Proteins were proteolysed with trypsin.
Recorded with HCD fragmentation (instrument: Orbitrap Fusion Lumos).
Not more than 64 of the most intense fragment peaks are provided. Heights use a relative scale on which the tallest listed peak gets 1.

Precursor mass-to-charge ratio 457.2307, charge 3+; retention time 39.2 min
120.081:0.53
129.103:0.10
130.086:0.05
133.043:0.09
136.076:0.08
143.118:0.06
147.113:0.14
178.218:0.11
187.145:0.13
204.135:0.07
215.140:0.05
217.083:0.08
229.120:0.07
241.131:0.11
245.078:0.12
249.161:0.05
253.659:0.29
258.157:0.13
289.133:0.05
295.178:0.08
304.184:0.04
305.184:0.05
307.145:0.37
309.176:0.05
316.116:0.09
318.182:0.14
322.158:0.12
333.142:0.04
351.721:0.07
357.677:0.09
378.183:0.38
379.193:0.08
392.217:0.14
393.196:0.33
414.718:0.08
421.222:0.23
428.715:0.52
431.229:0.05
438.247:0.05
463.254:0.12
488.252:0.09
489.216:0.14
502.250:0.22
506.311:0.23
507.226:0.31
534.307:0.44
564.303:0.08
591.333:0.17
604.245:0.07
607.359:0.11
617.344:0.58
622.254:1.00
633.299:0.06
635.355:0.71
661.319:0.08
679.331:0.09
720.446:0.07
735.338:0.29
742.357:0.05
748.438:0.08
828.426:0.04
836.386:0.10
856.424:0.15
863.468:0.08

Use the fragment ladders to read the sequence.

The neutral mass calculated from the precursor m/z 457.2307 and charge 3+ is 1368.670 Da.

y ladder, read from the C-terminal end, beginning with water plus a proton (19.018):
y1 147.113: +128.095 = K
y2 307.145: +160.032 = C(+57.02)
y3 378.183: +71.038 = A
y4 507.226: +129.043 = E
y5 622.254: +115.028 = D
y6 735.338: +113.084 = L/I
y7 836.386: +101.048 = T
MH+ minus the last y ion: 533.29 = an unassigned stretch

From the N-terminus, the b series, with one proton (1.007) as its origin:
b2 258.157: +257.150 = a gap consistent with E + K, or R + T
b3 421.222: +163.065 = Y
b4 534.307: +113.085 = L/I
b5 635.355: +101.048 = T
b6 748.438: +113.083 = L/I
b7 863.468: +115.030 = D

Together the steps give <257.150>YLTLDEAC[+57.0215]K, with each open stretch written as its mass. L stands for leucine or isoleucine, which have the same mass.

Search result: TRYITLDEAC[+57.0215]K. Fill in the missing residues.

Gap 257.150 -> TR (257.149)
Total: 1368.671 Da calculated, 1368.670 Da from the precursor.

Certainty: very strong, 99%
Matched peaks: 129.103 (y1-H2O+); 130.086 (y1-NH3+); 133.043 (C(cam) immonium); 136.076 (Y immonium); 147.113 (y1+); 187.145 (internal IT-CO); 215.140 (internal IT); 217.083 (internal DE-CO); 229.120 (internal LD); 241.131 (b2-NH3+); 245.078 (internal DE); 258.157 (b2+); 289.133 (y2-H2O+); 307.145 (y2+); 309.176 (b5-H2O++); 316.116 (internal DEA); 318.182 (b5++); 378.183 (y3+); 421.222 (b3+); 489.216 (y4-H2O+); 506.311 (a4+); 507.226 (y4+); 534.307 (b4+); 604.245 (y5-H2O+); 607.359 (a5+); 617.344 (b5-H2O+); 622.254 (y5+); 635.355 (b5+); 720.446 (a6+); 735.338 (y6+); 748.438 (b6+); 836.386 (y7+); 863.468 (b7+)
Likely also present: HRHPDAAAFFDTASTGK (4+), giving 204.135 (y2+); 305.184 (y3+); 392.217 (y4+); 431.229 (b3+); 463.254 (y5+); 564.303 (y6+); 679.331 (y7+); 856.424 (b8+)